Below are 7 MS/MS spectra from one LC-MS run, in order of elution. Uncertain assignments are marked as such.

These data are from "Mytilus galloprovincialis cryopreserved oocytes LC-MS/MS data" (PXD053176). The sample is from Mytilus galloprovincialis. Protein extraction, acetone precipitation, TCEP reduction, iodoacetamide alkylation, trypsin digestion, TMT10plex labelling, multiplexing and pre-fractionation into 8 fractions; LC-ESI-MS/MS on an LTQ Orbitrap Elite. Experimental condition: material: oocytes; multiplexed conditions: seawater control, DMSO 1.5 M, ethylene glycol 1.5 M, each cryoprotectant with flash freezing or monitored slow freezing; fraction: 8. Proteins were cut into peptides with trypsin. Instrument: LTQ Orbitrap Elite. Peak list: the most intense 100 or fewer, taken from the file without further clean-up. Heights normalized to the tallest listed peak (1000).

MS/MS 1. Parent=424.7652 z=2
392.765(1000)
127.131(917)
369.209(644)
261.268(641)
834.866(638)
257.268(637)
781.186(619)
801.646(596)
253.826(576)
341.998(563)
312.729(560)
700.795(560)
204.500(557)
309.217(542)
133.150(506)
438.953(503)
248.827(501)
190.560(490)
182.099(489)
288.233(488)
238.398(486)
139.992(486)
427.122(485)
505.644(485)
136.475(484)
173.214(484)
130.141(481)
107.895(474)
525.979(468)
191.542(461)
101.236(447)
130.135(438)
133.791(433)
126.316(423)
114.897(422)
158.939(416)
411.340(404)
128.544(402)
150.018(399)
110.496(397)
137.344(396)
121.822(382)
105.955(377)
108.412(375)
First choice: no reliable match

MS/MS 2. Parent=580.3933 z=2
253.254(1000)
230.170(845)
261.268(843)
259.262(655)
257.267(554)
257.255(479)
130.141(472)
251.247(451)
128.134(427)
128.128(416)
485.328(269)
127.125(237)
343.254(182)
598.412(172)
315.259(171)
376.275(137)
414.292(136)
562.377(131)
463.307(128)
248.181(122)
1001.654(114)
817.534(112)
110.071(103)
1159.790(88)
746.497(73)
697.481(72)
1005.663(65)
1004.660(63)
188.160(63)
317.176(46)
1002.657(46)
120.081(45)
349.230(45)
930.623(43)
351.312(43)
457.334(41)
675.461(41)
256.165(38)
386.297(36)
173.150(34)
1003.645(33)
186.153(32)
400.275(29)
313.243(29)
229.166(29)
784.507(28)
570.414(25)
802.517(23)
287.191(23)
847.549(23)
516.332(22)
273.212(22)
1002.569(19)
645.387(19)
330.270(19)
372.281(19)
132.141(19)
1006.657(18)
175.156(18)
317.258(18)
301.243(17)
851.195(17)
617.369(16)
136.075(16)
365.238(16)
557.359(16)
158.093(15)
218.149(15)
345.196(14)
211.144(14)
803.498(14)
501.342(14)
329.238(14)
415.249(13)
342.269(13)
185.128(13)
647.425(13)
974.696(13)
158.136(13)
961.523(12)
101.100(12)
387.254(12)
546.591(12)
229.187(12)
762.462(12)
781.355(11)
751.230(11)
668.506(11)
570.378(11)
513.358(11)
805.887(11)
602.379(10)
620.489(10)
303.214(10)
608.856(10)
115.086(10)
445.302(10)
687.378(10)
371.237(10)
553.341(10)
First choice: [+229.1629]-LAAIVSK[+229.1629] (prob. 0.90)
Annotation: 230.170 [cleaved tag], 130.141 [reporter], 128.134 [reporter], 128.128 [reporter], 485.328 [b3], 127.125 [reporter], 343.254 [b1], 598.412 [b4], 315.259 [a1], 376.275 [y1], 414.292 [b2], 562.377 [y3], 463.307 [y2], 817.534 [y6], 746.497 [y5], 697.481 [b5], 457.334 [a3], 675.461 [y4], 256.165 [int AAI], 386.297 [a2], 784.507 [b6], 570.414 [a4], 365.238 [y5-NH3 2+], 445.302 [y2-H2O]

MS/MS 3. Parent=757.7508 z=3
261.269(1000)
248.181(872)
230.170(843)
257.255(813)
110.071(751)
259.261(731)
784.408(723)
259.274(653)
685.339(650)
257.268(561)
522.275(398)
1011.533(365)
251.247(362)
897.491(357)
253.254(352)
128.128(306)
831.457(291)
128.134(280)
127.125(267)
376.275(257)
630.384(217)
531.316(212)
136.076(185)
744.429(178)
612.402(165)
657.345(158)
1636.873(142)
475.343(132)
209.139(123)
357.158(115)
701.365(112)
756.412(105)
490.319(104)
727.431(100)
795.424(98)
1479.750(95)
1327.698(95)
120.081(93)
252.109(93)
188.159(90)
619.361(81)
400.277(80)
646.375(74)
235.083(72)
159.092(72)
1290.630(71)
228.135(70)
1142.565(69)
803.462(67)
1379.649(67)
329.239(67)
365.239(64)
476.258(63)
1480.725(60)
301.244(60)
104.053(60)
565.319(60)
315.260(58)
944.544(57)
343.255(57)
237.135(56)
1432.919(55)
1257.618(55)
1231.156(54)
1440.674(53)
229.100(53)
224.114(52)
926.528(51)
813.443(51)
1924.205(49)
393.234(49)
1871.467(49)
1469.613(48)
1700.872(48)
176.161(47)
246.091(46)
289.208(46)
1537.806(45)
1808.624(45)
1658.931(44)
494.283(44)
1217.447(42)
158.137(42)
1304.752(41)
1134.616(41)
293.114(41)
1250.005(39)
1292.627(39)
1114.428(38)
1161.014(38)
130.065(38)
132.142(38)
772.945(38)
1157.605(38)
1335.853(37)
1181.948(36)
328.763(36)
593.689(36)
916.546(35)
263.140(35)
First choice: [+229.1629]-VAMVNSIPMQMLDHVK[+229.1629] (prob. 0.99)
Annotation: 230.170 [cleaved tag], 110.071 [immonium H], 128.128 [reporter], 831.457 [b6], 128.134 [reporter], 127.125 [reporter], 376.275 [y1], 630.384 [b4], 531.316 [b3], 744.429 [b5], 612.402 [y3], 475.343 [y2], 727.431 [y4], 1327.698 [y9], 400.277 [b2], 803.462 [a6], 329.239 [b1], 301.244 [a1], 104.053 [immonium M], 944.544 [b7], 926.528 [b7-H2O], 813.443 [b6-H2O], 916.546 [a7]

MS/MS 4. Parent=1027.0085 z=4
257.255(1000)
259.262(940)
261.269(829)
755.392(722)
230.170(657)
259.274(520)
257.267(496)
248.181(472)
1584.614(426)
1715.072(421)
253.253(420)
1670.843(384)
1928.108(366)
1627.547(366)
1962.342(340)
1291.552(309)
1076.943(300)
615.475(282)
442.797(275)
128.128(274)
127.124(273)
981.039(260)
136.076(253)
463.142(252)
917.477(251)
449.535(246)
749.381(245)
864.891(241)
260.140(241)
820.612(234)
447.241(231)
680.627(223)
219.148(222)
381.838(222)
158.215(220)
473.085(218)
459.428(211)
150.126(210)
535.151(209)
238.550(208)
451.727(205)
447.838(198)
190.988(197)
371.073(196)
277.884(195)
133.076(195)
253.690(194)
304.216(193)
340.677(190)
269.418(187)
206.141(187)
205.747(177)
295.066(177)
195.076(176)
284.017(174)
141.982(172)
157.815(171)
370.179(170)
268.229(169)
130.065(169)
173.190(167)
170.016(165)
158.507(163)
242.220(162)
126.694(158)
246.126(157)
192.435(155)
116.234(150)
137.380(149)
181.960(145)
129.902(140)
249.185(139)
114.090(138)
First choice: no confident match

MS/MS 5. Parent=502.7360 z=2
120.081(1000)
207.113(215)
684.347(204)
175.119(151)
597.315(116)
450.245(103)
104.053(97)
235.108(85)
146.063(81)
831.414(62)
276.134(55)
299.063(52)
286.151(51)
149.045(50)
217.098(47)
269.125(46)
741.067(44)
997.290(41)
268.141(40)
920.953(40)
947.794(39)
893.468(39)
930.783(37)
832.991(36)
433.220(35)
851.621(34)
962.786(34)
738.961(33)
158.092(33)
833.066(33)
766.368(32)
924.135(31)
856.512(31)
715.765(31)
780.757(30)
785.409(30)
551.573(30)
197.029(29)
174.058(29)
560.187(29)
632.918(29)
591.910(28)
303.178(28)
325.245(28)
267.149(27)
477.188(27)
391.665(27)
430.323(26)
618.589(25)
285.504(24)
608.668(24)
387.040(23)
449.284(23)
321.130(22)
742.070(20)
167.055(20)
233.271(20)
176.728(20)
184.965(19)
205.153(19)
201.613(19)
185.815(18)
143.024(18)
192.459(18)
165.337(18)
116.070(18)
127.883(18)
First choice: [+42.0106]-MFSFFQR (prob. 0.95)
Annotation: 120.081 [immonium F], 207.113 [int FS-CO], 684.347 [y5], 175.119 [y1], 597.315 [y4], 450.245 [y3], 104.053 [immonium M], 235.108 [int FS], 146.063 [a1], 831.414 [y6], 276.134 [int FQ], 286.151 [y2-NH3], 217.098 [int FS-H2O], 433.220 [y3-NH3], 158.092 [y1-NH3], 174.058 [b1], 303.178 [y2], 321.130 [b2]

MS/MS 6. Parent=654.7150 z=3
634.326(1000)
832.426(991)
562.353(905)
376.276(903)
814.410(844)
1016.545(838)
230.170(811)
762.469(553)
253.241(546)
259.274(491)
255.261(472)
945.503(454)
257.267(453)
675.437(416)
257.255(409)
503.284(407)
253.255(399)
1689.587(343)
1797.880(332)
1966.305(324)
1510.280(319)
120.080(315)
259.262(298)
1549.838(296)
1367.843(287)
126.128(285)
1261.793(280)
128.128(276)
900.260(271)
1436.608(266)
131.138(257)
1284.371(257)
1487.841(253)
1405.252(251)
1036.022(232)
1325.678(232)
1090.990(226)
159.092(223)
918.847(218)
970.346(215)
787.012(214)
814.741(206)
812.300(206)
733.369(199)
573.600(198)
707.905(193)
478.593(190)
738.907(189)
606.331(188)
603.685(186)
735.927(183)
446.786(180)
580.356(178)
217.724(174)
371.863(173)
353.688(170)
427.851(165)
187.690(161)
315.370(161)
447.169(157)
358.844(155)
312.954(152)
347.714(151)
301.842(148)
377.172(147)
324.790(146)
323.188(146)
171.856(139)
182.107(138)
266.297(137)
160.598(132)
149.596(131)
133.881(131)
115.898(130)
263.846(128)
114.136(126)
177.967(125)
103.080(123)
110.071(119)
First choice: [+229.1629]-IC[+57.0215]MPTLALASLWK[+229.1629] (prob. 0.99)
Annotation: 634.326 [b3], 832.426 [b5], 562.353 [y2], 376.276 [y1], 814.410 [b5-H2O], 1016.545 [b7], 230.170 [cleaved tag], 762.469 [y4], 945.503 [b6], 675.437 [y3], 503.284 [b2], 126.128 [reporter], 128.128 [reporter], 131.138 [reporter], 159.092 [immonium W], 606.331 [a3]

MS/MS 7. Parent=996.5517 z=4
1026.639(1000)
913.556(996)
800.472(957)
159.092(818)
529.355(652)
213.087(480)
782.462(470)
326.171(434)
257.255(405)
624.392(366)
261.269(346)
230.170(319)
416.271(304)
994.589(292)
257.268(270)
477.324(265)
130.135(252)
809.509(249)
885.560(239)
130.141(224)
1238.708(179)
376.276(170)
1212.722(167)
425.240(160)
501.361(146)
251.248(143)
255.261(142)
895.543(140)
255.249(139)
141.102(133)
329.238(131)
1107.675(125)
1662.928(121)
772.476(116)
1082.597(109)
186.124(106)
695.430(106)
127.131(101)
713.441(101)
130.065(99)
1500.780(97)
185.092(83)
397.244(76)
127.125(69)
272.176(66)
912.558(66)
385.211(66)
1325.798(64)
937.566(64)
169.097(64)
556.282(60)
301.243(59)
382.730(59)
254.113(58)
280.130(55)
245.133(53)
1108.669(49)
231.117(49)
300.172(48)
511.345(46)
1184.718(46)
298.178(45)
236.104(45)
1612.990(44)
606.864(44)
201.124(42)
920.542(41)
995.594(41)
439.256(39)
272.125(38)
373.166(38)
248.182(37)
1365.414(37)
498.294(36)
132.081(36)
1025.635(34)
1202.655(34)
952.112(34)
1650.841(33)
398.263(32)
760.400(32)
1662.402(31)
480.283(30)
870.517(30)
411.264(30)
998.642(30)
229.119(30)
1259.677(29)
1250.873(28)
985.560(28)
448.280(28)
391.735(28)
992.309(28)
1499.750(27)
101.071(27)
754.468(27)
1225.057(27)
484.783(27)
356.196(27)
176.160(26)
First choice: unidentified